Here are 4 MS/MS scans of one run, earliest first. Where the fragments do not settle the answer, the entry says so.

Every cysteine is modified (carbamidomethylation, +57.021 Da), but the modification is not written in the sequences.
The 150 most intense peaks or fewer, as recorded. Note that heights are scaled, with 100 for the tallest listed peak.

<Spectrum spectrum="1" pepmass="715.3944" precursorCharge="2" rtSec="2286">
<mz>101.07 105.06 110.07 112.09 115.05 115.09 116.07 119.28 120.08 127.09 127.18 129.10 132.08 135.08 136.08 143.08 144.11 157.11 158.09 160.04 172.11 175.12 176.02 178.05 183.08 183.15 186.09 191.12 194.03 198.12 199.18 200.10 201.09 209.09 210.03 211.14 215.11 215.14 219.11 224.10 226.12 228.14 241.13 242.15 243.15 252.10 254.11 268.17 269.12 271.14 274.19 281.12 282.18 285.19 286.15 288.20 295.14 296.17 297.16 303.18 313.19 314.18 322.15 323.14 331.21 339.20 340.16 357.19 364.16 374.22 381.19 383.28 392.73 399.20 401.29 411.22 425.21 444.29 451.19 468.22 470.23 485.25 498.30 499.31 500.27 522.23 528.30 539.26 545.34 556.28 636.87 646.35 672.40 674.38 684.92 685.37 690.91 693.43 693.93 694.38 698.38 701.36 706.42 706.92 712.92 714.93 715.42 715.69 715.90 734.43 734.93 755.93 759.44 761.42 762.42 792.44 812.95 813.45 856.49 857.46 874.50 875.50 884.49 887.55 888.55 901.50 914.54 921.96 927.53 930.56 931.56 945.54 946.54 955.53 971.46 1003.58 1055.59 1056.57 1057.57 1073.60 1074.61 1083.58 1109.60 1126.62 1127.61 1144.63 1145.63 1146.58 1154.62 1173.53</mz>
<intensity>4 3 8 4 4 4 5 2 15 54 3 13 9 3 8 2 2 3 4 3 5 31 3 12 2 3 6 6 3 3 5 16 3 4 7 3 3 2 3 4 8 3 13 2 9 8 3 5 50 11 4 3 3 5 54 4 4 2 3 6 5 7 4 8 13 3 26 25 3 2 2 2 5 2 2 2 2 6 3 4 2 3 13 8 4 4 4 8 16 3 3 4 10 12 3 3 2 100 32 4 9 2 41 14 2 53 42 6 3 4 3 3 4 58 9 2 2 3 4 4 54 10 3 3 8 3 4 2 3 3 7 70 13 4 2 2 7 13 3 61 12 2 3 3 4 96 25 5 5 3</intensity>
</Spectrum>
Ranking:
- NK[Carbamyl]AQALSETLGVR: strong
Assigned peaks: 175.12 (y1) | 274.19 (y2) | 331.21 (y3) | 444.29 (y4) | 545.34 (y5) | 674.38 (y6) | 761.42 (y7) | 874.50 (y8) | 945.54 (y9) | 1073.60 (y10) | 1144.63 (y11) | 286.15 (b2) | 357.19 (b3) | 485.25 (b4) | 556.28 (b5) | 157.11 (y1-18) | 158.09 (y1-17) | 314.18 (y3-17) | 856.49 (y8-18) | 927.53 (y9-18) | 1055.59 (y10-18) | 1056.57 (y10-17) | 528.30 (y10-18^2) | 1126.62 (y11-18) | 1127.61 (y11-17) | 269.12 (b2-17) | 340.16 (b3-17) | 468.22 (b4-17) | 539.26 (b5-17) | 172.11 (int(AQ-28)) | 200.10 (int(AQ)) | 215.14 (int(TL)) | 243.15 (int(K[Carbamyl]A)) | 271.14 (int(AQA)) | 313.19 (int(QAL)) | 101.07 (Imm-Q) | 112.09 (Imm-R-17) | 762.42 (y7 13C) | 875.50 (y8 13C) | 946.54 (y9 13C) | 1057.57 (y10-17 13C) | 1074.61 (y10 13C) | 1145.63 (y11 13C)

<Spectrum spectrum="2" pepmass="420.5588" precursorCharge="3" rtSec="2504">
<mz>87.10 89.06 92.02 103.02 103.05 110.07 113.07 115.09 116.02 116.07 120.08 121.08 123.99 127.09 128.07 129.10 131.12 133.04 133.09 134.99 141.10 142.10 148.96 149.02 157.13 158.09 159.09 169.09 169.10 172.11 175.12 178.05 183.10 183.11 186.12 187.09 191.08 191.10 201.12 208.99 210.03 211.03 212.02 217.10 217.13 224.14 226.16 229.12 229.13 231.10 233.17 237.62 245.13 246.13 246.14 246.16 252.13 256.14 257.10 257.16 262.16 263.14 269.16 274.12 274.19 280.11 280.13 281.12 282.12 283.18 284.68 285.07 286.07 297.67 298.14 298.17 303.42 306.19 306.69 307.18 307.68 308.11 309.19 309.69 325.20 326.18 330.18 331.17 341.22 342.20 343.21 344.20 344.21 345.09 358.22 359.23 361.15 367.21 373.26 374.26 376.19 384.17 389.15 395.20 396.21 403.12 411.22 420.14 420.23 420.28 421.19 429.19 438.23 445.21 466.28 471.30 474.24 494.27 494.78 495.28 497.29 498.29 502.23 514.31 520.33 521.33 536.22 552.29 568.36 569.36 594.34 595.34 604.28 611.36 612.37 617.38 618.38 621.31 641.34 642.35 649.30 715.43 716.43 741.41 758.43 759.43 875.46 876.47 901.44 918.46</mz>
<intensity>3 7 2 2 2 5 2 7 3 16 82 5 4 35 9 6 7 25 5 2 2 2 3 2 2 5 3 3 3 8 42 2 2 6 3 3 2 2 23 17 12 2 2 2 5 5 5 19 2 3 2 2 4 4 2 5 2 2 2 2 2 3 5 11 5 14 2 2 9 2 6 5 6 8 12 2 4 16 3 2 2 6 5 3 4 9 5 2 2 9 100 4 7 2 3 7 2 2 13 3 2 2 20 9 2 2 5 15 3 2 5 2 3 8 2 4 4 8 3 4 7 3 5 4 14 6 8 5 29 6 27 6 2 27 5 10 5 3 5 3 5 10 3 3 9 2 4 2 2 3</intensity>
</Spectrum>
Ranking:
- IDLCFPK[Carbamyl]PAR: strong
Assigned peaks: 175.12 (y1) | 246.16 (y2) | 343.21 (y3) | 172.11 (y3^2) | 514.31 (y4) | 611.36 (y5) | 306.19 (y5^2) | 758.43 (y6) | 918.46 (y7) | 229.12 (b2) | 342.20 (b3) | 502.23 (b4) | 649.30 (b5) | 158.09 (y1-17) | 229.13 (y2-17) | 325.20 (y3-18) | 326.18 (y3-17) | 497.29 (y4-17) | 594.34 (y5-17) | 297.67 (y5-17^2) | 741.41 (y6-17) | 901.44 (y7-17) | 201.12 (a2) | 474.24 (a4) | 621.31 (a5) | 141.10 (int(PA-28)) | 169.10 (int(PA)) | 217.13 (int(FP-28)) | 245.13 (int(FP)) | 246.13 (int(LC-28)) | 269.16 (int(PK[Carbamyl])) | 274.12 (int(LC)) | 280.11 (int(CF-28)) | 308.11 (int(CF)) | 389.15 (int(DLC)) | 421.19 (int(LCF)) | 536.22 (int(DLCF)) | 120.08 (Imm-F) | 133.04 (Imm-C(cam)) | 121.08 (Imm-F 13C) | 281.12 (int(CF-28) 13C) | 298.17 (y5-17^2 13C) | 306.69 (y5^2 13C) | 344.21 (y3 13C) | 498.29 (y4-17 13C) | 595.34 (y5-17 13C) | 612.37 (y5 13C) | 759.43 (y6 13C)

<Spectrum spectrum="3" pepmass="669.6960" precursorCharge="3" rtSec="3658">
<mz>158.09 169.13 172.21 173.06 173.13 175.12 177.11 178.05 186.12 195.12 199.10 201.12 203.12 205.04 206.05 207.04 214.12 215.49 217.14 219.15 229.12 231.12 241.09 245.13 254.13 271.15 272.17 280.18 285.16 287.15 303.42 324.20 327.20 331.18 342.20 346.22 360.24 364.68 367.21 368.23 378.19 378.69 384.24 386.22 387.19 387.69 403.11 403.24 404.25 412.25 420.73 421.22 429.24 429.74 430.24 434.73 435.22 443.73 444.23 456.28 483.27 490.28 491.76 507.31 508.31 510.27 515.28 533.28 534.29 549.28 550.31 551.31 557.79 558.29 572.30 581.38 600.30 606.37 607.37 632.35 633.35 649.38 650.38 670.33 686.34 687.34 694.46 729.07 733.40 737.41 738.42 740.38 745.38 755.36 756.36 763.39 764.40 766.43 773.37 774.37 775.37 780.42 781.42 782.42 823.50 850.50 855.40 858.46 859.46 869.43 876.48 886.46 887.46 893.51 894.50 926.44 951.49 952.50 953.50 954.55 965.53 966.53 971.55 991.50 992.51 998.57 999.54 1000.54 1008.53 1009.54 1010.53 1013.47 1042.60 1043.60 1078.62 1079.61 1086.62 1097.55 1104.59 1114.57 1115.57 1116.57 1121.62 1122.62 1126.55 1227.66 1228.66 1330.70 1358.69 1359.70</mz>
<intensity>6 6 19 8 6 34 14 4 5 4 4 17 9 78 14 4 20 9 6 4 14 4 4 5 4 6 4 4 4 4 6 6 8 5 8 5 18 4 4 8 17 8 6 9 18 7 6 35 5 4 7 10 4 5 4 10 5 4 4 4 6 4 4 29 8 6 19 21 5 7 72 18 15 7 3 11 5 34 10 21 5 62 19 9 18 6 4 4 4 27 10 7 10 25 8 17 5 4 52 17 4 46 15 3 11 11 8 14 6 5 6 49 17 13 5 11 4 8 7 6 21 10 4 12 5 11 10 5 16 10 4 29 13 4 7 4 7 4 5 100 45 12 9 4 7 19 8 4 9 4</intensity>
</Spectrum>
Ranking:
- NRLMGNSLLDLMVFGK[Carbamyl]R: strong
Assigned peaks: 175.12 (y1) | 346.22 (y2) | 403.24 (y3) | 550.31 (y4) | 649.38 (y5) | 780.42 (y6) | 893.51 (y7) | 1008.53 (y8) | 1121.62 (y9) | 271.15 (b2) | 384.24 (b3) | 515.28 (b4) | 572.30 (b5) | 686.34 (b6) | 773.37 (b7) | 387.19 (b7^2) | 886.46 (b8) | 443.73 (b8^2) | 999.54 (b9) | 1114.57 (b10) | 557.79 (b10^2) | 1227.66 (b11) | 1358.69 (b12) | 158.09 (y1-17) | 386.22 (y3-17) | 533.28 (y4-17) | 632.35 (y5-17) | 763.39 (y6-17) | 876.48 (y7-17) | 991.50 (y8-17) | 1104.59 (y9-17) | 254.13 (b2-17) | 367.21 (b3-17) | 755.36 (b7-18) | 378.19 (b7-18^2) | 869.43 (b8-17) | 434.73 (b8-18^2) | 491.76 (b9-17^2) | 1097.55 (b10-17) | 549.28 (b10-17^2) | 745.38 (a7) | 858.46 (a8) | 971.55 (a9) | 1330.70 (a12) | 173.13 (int(SL-28)) | 201.12 (int(SL)) | 203.12 (int(MV-28)) | 217.14 (int(LM-28)) | 229.12 (int(LD)) | 231.12 (int(MV)) | 245.13 (int(LM)) | 342.20 (int(LLD)) | 429.24 (int(SLLD)) | 378.69 (b7-18^2 13C) | 387.69 (b7^2 13C) | 404.25 (y3 13C) | 444.23 (b8^2 13C) | 534.29 (y4-17 13C) | 551.31 (y4 13C) | 558.29 (b10^2 13C) | 633.35 (y5-17 13C) | 650.38 (y5 13C) | 687.34 (b6 13C) | 764.40 (y6-17 13C) | 774.37 (b7 13C) | 775.37 (b7 13C2) | 781.42 (y6 13C) | 782.42 (y6 13C2) | 859.46 (a8 13C) | 887.46 (b8 13C) | 894.50 (y7 13C) | 992.51 (y8-17 13C) | 1000.54 (b9 13C) | 1009.54 (y8 13C) | 1115.57 (b10 13C) | 1116.57 (b10 13C2) | 1122.62 (y9 13C) | 1228.66 (b11 13C) | 1359.70 (b12 13C)

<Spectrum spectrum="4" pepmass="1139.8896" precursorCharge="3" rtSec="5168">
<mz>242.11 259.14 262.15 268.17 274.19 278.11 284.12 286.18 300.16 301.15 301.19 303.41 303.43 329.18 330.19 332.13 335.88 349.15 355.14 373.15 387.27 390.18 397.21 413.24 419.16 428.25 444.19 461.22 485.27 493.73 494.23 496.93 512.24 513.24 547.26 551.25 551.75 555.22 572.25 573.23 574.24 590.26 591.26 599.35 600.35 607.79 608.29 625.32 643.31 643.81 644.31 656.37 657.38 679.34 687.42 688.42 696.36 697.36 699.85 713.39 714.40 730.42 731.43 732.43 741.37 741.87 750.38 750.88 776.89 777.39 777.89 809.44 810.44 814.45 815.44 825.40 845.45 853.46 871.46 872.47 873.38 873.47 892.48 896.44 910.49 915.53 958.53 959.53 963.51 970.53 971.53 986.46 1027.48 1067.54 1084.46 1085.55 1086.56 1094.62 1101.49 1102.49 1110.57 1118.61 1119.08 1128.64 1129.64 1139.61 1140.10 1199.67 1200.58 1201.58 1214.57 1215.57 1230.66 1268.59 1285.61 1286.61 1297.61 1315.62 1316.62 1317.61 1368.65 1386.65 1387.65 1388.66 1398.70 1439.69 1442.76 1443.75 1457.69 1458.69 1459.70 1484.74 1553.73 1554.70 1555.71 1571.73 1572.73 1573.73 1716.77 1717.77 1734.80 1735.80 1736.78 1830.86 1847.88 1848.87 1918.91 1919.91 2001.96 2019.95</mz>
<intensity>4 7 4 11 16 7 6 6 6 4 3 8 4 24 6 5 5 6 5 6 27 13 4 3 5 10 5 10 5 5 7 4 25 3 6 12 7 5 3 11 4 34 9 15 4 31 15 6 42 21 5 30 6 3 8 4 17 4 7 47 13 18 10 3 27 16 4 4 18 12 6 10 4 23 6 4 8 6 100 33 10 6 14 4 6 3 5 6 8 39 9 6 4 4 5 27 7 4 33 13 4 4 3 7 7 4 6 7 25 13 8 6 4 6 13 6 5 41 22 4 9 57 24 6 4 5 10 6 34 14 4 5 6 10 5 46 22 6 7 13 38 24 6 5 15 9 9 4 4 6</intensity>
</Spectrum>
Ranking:
- [Carbamyl]-KSMAEPDALDLALTALYNAADDDVGTGGPDLVR: moderate
- K[Carbamyl]SMAEPDALDLALTALYNAADDDVGTGGPDLVR: very weak
Same sequence; the site is what is uncertain.
Assigned peaks, assuming the first: 274.19 (y2) | 387.27 (y3) | 599.35 (y5) | 656.37 (y6) | 713.39 (y7) | 814.45 (y8) | 871.46 (y9) | 970.53 (y10) | 1085.55 (y11) | 1200.58 (y12) | 1315.62 (y13) | 1386.65 (y14) | 1457.69 (y15) | 1571.73 (y16) | 1734.80 (y17) | 1847.88 (y18) | 1918.91 (y19) | 2019.95 (y20) | 259.14 (b2) | 390.18 (b3) | 461.22 (b4) | 590.26 (b5) | 873.38 (b8) | 986.46 (b9) | 493.73 (b9^2) | 1101.49 (b10) | 551.25 (b10^2) | 1214.57 (b11) | 607.79 (b11^2) | 1285.61 (b12) | 643.31 (b12^2) | 1398.70 (b13) | 699.85 (b13^2) | 750.38 (b14^2) | 485.27 (y4-17) | 853.46 (y9-18) | 1067.54 (y11-18) | 1297.61 (y13-18) | 1368.65 (y14-18) | 1439.69 (y15-18) | 1554.70 (y16-17) | 1716.77 (y17-18) | 1717.77 (y17-17) | 1830.86 (y18-17) | 2001.96 (y20-18) | 242.11 (b2-17) | 373.15 (b3-17) | 444.19 (b4-17) | 572.25 (b5-18) | 573.23 (b5-17) | 1084.46 (b10-17) | 1268.59 (b12-17) | 741.37 (b14-18^2) | 776.89 (b15-18^2) | 268.17 (int(ALT-18)) | 278.11 (int(YN)) | 284.12 (int(PDA)) | 286.18 (int(ALT)) | 300.16 (int(DAL)) | 332.13 (int(MAE)) | 349.15 (int(YNA)) | 397.21 (int(PDAL)) | 413.24 (int(ALDL)) | 419.16 (int(SMAE)) | 512.24 (int(PDALD)) | 625.32 (int(PDALDL)) | 513.24 (int(PDALD) 13C) | 551.75 (b10^2 13C) | 574.24 (b5-17 13C) | 591.26 (b5 13C) | 600.35 (y5 13C) | 608.29 (b11^2 13C) | 643.81 (b12^2 13C) | 644.31 (b12^2 13C2) | 657.38 (y6 13C) | 714.40 (y7 13C) | 741.87 (b14-18^2 13C) | 750.88 (b14^2 13C) | 777.39 (b15-18^2 13C) | 777.89 (b15-18^2 13C2) | 872.47 (y9 13C) | 873.47 (y9 13C2) | 971.53 (y10 13C) | 1086.56 (y11 13C) | 1102.49 (b10 13C) | 1201.58 (y12 13C) | 1215.57 (b11 13C) | 1286.61 (b12 13C) | 1316.62 (y13 13C) | 1317.61 (y13 13C2) | 1387.65 (y14 13C) | 1388.66 (y14 13C2) | 1458.69 (y15 13C) | 1459.70 (y15 13C2) | 1555.71 (y16-17 13C) | 1572.73 (y16 13C) | 1573.73 (y16 13C2) | 1735.80 (y17 13C) | 1919.91 (y19 13C)

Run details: The specimen is from Candidatus Nitrospira inopinata. Protein digestion was performed with trypsin. Setup: Q Exactive HF, HCD.